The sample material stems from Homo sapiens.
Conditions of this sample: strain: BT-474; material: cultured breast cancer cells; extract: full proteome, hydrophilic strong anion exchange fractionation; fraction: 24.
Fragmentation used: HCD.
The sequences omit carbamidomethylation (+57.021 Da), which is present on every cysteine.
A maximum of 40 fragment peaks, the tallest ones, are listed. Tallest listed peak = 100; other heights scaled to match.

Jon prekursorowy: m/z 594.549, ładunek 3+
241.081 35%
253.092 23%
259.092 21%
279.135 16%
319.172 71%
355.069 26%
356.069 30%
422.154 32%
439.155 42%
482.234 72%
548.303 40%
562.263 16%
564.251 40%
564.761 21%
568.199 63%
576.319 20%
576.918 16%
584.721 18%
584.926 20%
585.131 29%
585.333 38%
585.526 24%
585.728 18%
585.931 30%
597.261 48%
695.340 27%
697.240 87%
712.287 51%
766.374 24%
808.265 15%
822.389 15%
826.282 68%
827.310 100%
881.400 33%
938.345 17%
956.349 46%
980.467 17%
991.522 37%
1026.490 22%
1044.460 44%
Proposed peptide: HDGEEEEEDDDYGSR
Match probability: 0.99
Chemical formula: C69H96N20O36
Intensity explained: 54%
Cleavages seen: 10 of 14
From protein: Zinc finger CCCH domain-containing protein 14 (ZC3H14, Q6PJT7)
Location: 310-324
Observed mass: 1780.625 Da
Fragment assignments: 241.081 = int(EE-H2O), 253.092 = b(2)+, 259.092 = int(EE), 319.172 = y(3)+, 439.155 = b(4)+, 482.234 = y(4)+, 568.199 = b(5)+, 597.261 = y(5)+, 697.240 = b(6)+, 712.287 = y(6)+, 808.265 = b(7)-H2O+, 826.282 = b(7)+, 827.310 = y(7)+, 938.345 = y(8)-H2O+, 956.349 = y(8)+